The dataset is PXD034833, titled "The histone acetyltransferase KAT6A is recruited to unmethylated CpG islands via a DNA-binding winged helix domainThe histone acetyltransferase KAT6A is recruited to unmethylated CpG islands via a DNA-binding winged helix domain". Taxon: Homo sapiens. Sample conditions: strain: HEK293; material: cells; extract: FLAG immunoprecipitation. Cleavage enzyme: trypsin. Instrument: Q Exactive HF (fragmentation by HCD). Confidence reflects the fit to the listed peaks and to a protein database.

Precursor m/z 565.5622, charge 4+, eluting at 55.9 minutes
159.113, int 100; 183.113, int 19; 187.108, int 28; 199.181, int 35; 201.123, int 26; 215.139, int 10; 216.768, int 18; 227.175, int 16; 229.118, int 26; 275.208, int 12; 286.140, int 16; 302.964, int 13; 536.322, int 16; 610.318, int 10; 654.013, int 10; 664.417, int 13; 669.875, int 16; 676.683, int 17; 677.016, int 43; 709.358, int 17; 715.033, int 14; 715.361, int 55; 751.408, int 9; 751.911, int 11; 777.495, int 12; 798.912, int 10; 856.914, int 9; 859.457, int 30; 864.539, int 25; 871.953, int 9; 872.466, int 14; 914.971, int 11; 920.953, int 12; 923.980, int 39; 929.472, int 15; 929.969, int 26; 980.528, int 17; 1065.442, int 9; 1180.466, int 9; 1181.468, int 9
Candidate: SVILECLYHQNDKQISIKK
Match probability: 90%
Calculated monoisotopic mass: 2258.2093 Da | Backbone bonds with an ion: 8 of 18 | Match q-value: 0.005
Marked peaks: y4³⁺ (159.113), y15²⁺ (923.980), y14²⁺ (859.457), b2 (187.108), y16²⁺ (980.528), y11²⁺ (669.875), y2 (275.208), y15-H2O²⁺ (914.971), y12²⁺+i (751.911), y16³⁺ (654.013), y12²⁺ (751.408)